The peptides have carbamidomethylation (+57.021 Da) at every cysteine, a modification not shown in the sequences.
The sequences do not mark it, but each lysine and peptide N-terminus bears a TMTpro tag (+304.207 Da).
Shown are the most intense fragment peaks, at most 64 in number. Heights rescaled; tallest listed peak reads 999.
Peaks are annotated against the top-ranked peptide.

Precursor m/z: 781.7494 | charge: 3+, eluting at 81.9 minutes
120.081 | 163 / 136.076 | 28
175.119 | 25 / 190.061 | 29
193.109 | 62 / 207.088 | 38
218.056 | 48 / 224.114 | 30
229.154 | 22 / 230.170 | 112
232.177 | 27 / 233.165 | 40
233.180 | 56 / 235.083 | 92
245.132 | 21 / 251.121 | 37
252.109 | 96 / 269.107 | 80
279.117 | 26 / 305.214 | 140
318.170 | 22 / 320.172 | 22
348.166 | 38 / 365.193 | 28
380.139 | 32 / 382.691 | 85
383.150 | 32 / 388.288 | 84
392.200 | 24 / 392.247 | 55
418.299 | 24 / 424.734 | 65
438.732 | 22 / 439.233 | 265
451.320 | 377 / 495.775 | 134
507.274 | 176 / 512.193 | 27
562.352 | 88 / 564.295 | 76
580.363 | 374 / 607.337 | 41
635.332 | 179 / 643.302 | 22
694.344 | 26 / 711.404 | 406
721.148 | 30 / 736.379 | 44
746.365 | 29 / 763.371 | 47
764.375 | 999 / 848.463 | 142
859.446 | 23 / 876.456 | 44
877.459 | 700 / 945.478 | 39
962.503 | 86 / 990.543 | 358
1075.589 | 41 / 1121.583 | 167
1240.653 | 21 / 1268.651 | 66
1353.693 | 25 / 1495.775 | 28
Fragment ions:
y1+ +K	451.320
y2+ +E	580.363
y3+ +M	711.404
y4+ +H	848.463
y4++	424.734
y5+ +N	962.503
y6+ +L	1075.589
y8+ +MF	1353.693
b1+ +S	392.247
b2+ +D	507.274
b3+ +G	564.295
b4+ +A	635.332
b5+ +E	764.375
b6+ +L	877.459
b7+ +L	990.543
b8+ +M	1121.583
b9+ +F	1268.651
b11+ +LN	1495.775
y2-H2O+	562.352
y5-NH3+	945.478
b5-H2O+	746.365
b6-H2O+	859.446
a4+	607.337
a5+	736.379
a9+	1240.653
int(NH-CO)	224.114
int(LM)	245.132
int(MF-CO)	251.121
int(NH)	252.109
int(HM)	269.107
int(MF)	279.117
int(LNH)	365.193
int(NHM)	383.150
int(LMF)	392.200
int(NHME)	512.193
Imm-F	120.081
cleaved tag	305.214
Call: SDGAELLMFLNHMEK
Estimated confidence: confident
Next best: none
Modifications: only the fixed ones; Formula: C91[13C]14H169N21[15N]4O30S2; Error: +0.2 ppm; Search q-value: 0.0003; Protein: Sacsin (Sacs, D4A1D3); Position in protein: 2742-2756; Protein's organism: Rattus norvegicus; Neutral mass: 2342.226 Da; Order taken from the database: none

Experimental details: Sample from Rattus norvegicus. Recorded for this sample: material: whole brain. The proteins were cleaved with trypsin. Fragmentation was carried out by HCD, with Orbitrap Fusion as the instrument.